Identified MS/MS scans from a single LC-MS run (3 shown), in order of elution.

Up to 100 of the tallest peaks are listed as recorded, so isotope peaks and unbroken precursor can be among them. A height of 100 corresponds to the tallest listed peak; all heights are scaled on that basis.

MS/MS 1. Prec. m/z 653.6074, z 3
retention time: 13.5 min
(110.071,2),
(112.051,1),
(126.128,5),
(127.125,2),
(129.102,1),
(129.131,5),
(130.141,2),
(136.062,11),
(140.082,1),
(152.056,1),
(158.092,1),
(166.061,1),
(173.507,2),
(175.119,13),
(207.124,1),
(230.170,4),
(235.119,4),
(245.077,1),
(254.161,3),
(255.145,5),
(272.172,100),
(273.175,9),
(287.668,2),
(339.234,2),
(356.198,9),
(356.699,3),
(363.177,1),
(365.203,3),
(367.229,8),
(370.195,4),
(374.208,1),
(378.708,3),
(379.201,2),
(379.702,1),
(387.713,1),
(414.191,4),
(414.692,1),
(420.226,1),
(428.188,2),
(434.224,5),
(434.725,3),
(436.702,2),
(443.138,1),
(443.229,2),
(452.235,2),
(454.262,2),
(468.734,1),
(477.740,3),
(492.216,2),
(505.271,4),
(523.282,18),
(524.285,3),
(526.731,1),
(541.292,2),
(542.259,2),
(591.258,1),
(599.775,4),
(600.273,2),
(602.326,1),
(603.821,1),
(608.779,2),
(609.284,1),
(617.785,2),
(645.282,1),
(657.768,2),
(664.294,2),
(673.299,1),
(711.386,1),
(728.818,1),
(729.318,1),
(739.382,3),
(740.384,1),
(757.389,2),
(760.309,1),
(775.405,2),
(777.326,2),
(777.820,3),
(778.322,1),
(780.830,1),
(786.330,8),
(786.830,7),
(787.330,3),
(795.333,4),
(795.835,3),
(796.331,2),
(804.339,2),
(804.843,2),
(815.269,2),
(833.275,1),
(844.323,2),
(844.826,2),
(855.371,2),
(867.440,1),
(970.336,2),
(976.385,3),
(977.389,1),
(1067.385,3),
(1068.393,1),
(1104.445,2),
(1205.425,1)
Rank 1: [+229.1629]-HSS[+79.9663]PHQSEDEEDPR
Confidence: secure, 98%
Modifications: a TMT 6/10/11-plex tag on the N-terminus and phosphorylation on S3; Elemental formula: C73[13C]4H117N23[15N]O34P; Mass error: -0.1 ppm; Cleavages seen: 8 of 13; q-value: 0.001; Source protein: Glycogen [starch] synthase, muscle (GYS1, P13807); Location: 651-664; Precursor neutral mass: 1957.800 Da; Stretches of unproven order: S3-H5, S7-E8, E10-D12
Labelled peaks: 110.071 -> immonium H, 126.128 -> reporter ion, 127.125 -> reporter ion, 129.131 -> reporter ion, 130.141 -> reporter ion, 158.092 -> y1-NH3, 175.119 -> y1, 207.124 -> internal PH-CO, 230.170 -> whole tag, 235.119 -> internal PH, 245.077 -> internal ED, 254.161 -> y2-H2O, 255.145 -> y2-NH3, 272.172 -> y2, 273.175 -> y2 13C, 339.234 -> a1, 363.177 -> internal PHQ, 367.229 -> b1, 379.201 -> b5-H3PO4^2, 379.702 -> b5-H3PO4^2 13C, 428.188 -> b5^2, 443.229 -> b6-H3PO4^2, 454.262 -> b2, 492.216 -> b6^2, 523.282 -> b3-H3PO4, 524.285 -> b3-H3PO4 13C, 526.731 -> b7-H2O^2, 608.779 -> b9-H3PO4^2, 609.284 -> b9-H3PO4^2 13C, 645.282 -> y5, 657.768 -> b9^2, 673.299 -> b10-H3PO4^2, 757.389 -> b5-H3PO4, 760.309 -> y6, 795.333 -> b12-H3PO4^2, 795.835 -> b12-H3PO4^2 13C, 796.331 -> b12-H3PO4^2 13C2, 844.323 -> b12^2, 844.826 -> b12^2 13C, 855.371 -> b5, 976.385 -> y8, 977.389 -> y8 13C, 1104.445 -> y9

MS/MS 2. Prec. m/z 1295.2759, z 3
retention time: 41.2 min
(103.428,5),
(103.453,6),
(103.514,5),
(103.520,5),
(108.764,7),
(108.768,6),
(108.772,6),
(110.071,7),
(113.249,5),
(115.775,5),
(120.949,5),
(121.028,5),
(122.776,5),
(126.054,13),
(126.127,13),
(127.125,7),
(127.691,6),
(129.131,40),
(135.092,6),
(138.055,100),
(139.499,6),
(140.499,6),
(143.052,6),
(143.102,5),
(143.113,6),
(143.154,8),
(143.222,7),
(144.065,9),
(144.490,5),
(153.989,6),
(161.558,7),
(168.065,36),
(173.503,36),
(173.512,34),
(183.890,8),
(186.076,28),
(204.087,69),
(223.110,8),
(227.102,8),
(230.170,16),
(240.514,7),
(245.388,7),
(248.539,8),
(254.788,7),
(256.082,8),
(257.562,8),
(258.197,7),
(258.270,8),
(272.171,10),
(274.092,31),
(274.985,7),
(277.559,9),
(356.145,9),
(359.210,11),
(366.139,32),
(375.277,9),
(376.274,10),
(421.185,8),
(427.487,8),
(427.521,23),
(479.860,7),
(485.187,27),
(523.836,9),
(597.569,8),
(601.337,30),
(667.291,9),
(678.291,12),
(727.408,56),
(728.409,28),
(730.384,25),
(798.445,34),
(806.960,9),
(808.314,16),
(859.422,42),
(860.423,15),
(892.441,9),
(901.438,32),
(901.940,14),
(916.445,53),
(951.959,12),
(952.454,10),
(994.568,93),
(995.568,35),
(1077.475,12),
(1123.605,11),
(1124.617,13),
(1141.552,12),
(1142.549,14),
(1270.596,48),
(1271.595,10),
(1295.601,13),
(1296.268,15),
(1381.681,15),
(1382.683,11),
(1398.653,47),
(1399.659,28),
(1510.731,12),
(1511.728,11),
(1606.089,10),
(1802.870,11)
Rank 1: [+229.1629]-ELEEEGPQEQPEEEVTPGHEEEEPVAPSTVAPR
Confidence: secure, 99%
Modifications: a TMT 6/10/11-plex tag on the N-terminus; Elemental formula: C162[13C]4H256N41[15N]O65; Mass error: -1.6 ppm; Cleavages seen: 17 of 32; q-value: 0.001; Source protein: Protein mono-ADP-ribosyltransferase PARP10 (PARP10, Q53GL7); Location: 616-648; Precursor neutral mass: 3882.806 Da; Stretches of unproven order: L2-E3, P7-Q8, P11-V15, P17-H19, P24-V25, P27-A31, P32-R33
Labelled peaks: 110.071 -> immonium H, 126.127 -> reporter ion, 127.125 -> reporter ion, 129.131 -> reporter ion, 230.170 -> whole tag, 272.171 -> y2, 356.145 -> internal PEE, 359.210 -> b1, 421.185 -> internal PGHE, 485.187 -> internal PEEE, 601.337 -> b3, 727.408 -> y7, 728.409 -> y7 13C, 730.384 -> b4, 798.445 -> y8, 859.422 -> b5, 860.423 -> b5 13C, 901.438 -> y17^2, 901.940 -> y17^2 13C, 916.445 -> b6, 951.959 -> y18^2, 952.454 -> y18^2 13C, 994.568 -> y10, 995.568 -> y10 13C, 1123.605 -> y11, 1124.617 -> y11 13C, 1141.552 -> b8, 1142.549 -> b8 13C, 1270.596 -> b9, 1271.595 -> b9 13C, 1381.681 -> y13, 1382.683 -> y13 13C, 1398.653 -> b10, 1399.659 -> b10 13C, 1510.731 -> y14, 1511.728 -> y14 13C

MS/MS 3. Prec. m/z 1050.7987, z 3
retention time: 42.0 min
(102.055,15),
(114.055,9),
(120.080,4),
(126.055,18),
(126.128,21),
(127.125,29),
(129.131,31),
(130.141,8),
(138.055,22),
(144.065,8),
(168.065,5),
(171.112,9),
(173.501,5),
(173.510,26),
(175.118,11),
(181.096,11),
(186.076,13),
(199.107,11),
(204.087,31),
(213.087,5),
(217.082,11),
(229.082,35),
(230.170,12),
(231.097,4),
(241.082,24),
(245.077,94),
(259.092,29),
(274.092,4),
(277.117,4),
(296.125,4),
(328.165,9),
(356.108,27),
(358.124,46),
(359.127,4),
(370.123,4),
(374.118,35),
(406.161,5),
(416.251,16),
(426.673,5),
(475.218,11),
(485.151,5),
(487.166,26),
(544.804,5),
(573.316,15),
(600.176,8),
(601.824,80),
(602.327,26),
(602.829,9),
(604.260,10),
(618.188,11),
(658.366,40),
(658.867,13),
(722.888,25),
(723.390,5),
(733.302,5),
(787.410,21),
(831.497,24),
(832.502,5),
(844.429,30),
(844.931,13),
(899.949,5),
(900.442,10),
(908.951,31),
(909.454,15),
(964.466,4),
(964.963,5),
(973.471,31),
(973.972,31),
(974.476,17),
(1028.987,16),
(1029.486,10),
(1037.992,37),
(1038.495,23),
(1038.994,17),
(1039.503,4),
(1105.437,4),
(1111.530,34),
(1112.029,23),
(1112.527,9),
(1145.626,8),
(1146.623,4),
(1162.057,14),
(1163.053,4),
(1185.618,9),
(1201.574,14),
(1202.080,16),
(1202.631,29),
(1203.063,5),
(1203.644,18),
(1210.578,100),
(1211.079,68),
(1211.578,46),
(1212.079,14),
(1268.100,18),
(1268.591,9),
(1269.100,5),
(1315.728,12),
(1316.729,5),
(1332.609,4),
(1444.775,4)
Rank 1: [+42.0106]-ADEEEDPTFEEENEEIGGGAEGGQGK[+229.1629]R
Confidence: secure, 99%
Modifications: acetylation on the N-terminus and a TMT 6/10/11-plex tag on K26; Elemental formula: C126[13C]4H197N34[15N]O56; Mass error: -0.2 ppm; Cleavages seen: 20 of 26; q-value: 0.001; Source protein: Transcription initiation factor TFIID subunit 13 (TAF13, Q15543); Location: 2-28; Precursor neutral mass: 3149.374 Da; Stretches of unproven order: G19-E21, G22-K26
Labelled peaks: 102.055 -> immonium E, 114.055 -> b1, 120.080 -> immonium F, 126.128 -> reporter ion, 127.125 -> reporter ion, 129.131 -> reporter ion, 130.141 -> reporter ion, 171.112 -> internal IG, 175.118 -> y1, 181.096 -> internal PT-H2O, 199.107 -> internal PT, 213.087 -> internal DP, 217.082 -> internal DE-CO, 229.082 -> b2, 230.170 -> whole tag, 231.097 -> internal EE-CO, 241.082 -> internal EE-H2O, 245.077 -> internal DE, 259.092 -> internal EE, 277.117 -> internal FE, 356.108 -> internal DEE-H2O, 358.124 -> b3, 359.127 -> b3 13C, 374.118 -> internal DEE, 406.161 -> internal FEE, 416.251 -> y6^2, 475.218 -> internal PTFE, 487.166 -> b4, 544.804 -> y9^2, 573.316 -> y10^2, 601.824 -> y11^2, 602.327 -> y11^2 13C, 602.829 -> y11^2 13C2, 604.260 -> internal PTFEE, 658.366 -> y12^2, 658.867 -> y12^2 13C, 722.888 -> y13^2, 723.390 -> y13^2 13C, 733.302 -> internal PTFEEE, 787.410 -> y14^2, 831.497 -> y6, 832.502 -> y6 13C, 844.429 -> y15^2, 844.931 -> y15^2 13C, 899.949 -> y16-H2O^2, 900.442 -> y16-NH3^2, 908.951 -> y16^2, 909.454 -> y16^2 13C, 964.466 -> y17-H2O^2, 964.963 -> y17-H2O^2 13C, 973.471 -> y17^2, 973.972 -> y17^2 13C, 974.476 -> y17^2 13C2, 1028.987 -> y18-H2O^2, 1029.486 -> y18-H2O^2 13C, 1037.992 -> y18^2, 1038.495 -> y18^2 13C, 1038.994 -> y18^2 13C2, 1039.503 -> y18^2 13C3, 1111.530 -> y19^2, 1112.029 -> y19^2 13C, 1112.527 -> y19^2 13C2, 1145.626 -> y10, 1146.623 -> y10 13C, 1162.057 -> y20^2, 1185.618 -> y11-NH3, 1201.574 -> y21-H2O^2, 1202.080 -> y21-H2O^2 13C, 1202.631 -> y11, 1203.644 -> y11 13C, 1210.578 -> y21^2, 1211.079 -> y21^2 13C, 1211.578 -> y21^2 13C2, 1212.079 -> y21^2 13C3, 1268.100 -> y22^2, 1268.591 -> y22^2 13C, 1269.100 -> y22^2 13C2, 1315.728 -> y12, 1316.729 -> y12 13C, 1332.609 -> y23^2, 1444.775 -> y13

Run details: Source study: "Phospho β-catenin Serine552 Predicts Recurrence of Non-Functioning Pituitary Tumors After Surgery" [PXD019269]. Sampled organism(s): Homo sapiens. enzyme=trypsin. Peptides were fragmented with HCD and the spectra were recorded on LTQ Orbitrap.